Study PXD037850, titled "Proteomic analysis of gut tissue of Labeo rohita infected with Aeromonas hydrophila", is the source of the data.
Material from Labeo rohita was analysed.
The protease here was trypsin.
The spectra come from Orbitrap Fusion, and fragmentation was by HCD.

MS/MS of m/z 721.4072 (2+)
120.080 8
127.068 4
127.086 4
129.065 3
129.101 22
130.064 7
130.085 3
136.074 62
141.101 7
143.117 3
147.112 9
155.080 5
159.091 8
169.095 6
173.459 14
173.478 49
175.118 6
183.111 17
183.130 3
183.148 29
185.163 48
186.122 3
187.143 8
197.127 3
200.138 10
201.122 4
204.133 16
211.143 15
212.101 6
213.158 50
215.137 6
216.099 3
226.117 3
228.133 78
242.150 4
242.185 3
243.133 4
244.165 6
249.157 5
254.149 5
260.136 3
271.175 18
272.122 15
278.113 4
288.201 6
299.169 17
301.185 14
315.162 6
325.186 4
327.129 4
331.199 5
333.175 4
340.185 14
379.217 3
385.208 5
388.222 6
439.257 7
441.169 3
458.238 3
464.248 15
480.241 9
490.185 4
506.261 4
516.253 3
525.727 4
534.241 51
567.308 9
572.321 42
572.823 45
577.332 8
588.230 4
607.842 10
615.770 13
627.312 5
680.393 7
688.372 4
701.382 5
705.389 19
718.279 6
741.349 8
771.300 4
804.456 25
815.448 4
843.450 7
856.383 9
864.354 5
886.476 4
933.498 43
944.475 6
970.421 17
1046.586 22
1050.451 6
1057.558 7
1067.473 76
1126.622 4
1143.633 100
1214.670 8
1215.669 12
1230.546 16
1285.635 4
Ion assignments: b2 (129.065), y1-18 (129.101), y1-17 (130.085), imm. Y (136.074), y1 (147.112), a3 (200.138), b3 (228.133), y2 (244.165), a4 (271.175), b4 (299.169), y3 (301.185), internal GVAP (325.186), internal PLE (340.185), y4 (464.248), internal PLEVQ (567.308), y10^2 (572.321), y10^2+i (572.823), y5 (577.332), y11^2 (607.842), internal PLEVQL (680.393), y6 (705.389), y7 (804.456), y8 (933.498), y9 (1046.586), y10 (1143.633), y11 (1214.670), y11+i (1215.669)
Interpretation: AGVAPLEVQLYGPK (confidence 0.99)
Chemical formula: C67H108N16O19
Error: +1.5 ppm
Explained intensity: 47%
Bonds covered: 12 of 13
Residues whose order the peaks leave open: A1-G2
Likely co-fragmented peptide: VLYPNDNFFEGK, charge 2, m/z 721.85; its peaks: y2 (204.133), b2 (213.158), y3 (333.175), y4 (480.241), y5 (627.312), y6 (741.349), y7 (856.383), y8 (970.421), y9 (1067.473)